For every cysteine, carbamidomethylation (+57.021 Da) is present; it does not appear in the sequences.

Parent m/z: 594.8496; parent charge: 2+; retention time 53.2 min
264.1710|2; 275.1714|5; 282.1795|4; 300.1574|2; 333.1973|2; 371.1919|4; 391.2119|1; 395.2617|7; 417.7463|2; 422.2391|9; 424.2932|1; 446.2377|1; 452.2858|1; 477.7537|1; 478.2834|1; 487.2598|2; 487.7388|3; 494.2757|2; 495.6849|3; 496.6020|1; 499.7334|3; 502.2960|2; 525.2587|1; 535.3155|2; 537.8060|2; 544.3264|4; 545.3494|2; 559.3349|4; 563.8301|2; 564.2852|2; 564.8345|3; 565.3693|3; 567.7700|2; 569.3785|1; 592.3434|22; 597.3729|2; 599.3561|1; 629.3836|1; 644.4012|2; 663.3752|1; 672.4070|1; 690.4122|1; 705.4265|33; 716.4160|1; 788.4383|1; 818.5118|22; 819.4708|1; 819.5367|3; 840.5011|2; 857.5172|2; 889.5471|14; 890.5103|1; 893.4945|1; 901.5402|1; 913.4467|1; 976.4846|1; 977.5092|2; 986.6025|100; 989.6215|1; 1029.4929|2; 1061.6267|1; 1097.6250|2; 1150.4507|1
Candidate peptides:
#1 TTPAILGLFGAK: 99%
Elemental formula: C56H93N13O15
Calculated monoisotopic mass: 1187.6914 Da
Bonds covered: 9 of 11
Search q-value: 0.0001
Protein: Probable coniferyl aldehyde dehydrogenase (calB, Q9A777)
Position in protein: 102-113
Organism: Caulobacter vibrioides
Order not fixed by the main ion series: G10-K12
Matched peaks:
264.1710|2 "?"; 275.1714|5 "y3"; 282.1795|4 "internal PAI"; 300.1574|2 "b3"; 333.1973|2 "?"; 371.1919|4 "b4"; 391.2119|1 "?"; 395.2617|7 "internal PAIL"; 417.7463|2 "?"; 422.2391|9 "y4"; 424.2932|1 "?"; 446.2377|1 "?"; 452.2858|1 "internal PAILG"; 477.7537|1 "?"; 478.2834|1 "?"; 487.2598|2 "?"; 487.7388|3 "?"; 494.2757|2 "?"; 495.6849|3 "?"; 496.6020|1 "?"; 499.7334|3 "?"; 502.2960|2 "?"; 525.2587|1 "?"; 535.3155|2 "y5"; 537.8060|2 "?"; 544.3264|4 "y11++"; 545.3494|2 "?"; 559.3349|4 "?"; 563.8301|2 "?"; 564.2852|2 "?"; 564.8345|3 "?"; 565.3693|3 "internal PAILGL"; 567.7700|2 "?"; 569.3785|1 "?"; 592.3434|22 "y6"; 597.3729|2 "?"; 599.3561|1 "?"; 629.3836|1 "?"; 644.4012|2 "?"; 663.3752|1 "?"; 672.4070|1 "?"; 690.4122|1 "?"; 705.4265|33 "y7"; 716.4160|1 "?"; 788.4383|1 "?"; 818.5118|22 "y8"; 819.4708|1 "?"; 819.5367|3 "?"; 840.5011|2 "?"; 857.5172|2 "?"; 889.5471|14 "y9"; 890.5103|1 "?"; 893.4945|1 "?"; 901.5402|1 "?"; 913.4467|1 "?"; 976.4846|1 "?"; 977.5092|2 "?"; 986.6025|100 "y10"; 989.6215|1 "?"; 1029.4929|2 "?"; 1061.6267|1 "?"; 1097.6250|2 "?"; 1150.4507|1 "?"

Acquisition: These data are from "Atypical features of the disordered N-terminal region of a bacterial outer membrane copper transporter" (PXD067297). Biological source: Caulobacter vibrioides NA1000. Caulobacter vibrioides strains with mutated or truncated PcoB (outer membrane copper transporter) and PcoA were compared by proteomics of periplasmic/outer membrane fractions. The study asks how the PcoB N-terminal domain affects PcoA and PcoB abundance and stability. Sample conditions: strain: NA1000; medium: PYE. Proteolysis was carried out with trypsin. Acquired on timsTOF Pro.